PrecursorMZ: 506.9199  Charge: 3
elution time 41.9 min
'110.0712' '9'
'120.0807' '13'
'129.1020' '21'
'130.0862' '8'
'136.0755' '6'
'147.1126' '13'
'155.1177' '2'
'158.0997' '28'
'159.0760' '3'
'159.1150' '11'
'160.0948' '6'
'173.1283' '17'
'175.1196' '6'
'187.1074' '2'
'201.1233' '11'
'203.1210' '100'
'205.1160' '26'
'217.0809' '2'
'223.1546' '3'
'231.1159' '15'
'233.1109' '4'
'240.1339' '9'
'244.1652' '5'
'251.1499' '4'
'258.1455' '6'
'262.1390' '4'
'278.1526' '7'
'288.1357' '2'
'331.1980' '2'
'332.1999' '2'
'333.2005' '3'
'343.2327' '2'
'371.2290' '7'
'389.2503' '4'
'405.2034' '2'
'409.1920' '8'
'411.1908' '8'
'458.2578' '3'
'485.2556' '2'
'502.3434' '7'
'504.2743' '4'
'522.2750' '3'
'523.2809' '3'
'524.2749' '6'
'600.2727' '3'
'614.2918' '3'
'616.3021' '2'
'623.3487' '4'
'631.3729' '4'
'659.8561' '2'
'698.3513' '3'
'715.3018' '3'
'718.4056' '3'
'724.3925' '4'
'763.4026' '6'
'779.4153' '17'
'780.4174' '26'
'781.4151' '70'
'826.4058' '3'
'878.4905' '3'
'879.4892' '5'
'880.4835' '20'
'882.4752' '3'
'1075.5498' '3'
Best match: no confident match
Measured neutral mass: 1517.738 Da

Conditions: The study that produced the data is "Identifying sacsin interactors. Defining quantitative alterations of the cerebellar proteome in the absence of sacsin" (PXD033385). Species in the dataset: Homo sapiens and Mus musculus. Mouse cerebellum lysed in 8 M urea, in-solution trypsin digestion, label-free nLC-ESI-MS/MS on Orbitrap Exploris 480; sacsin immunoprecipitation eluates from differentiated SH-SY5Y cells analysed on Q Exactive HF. Proteins were digested with trypsin. These are HCD spectra.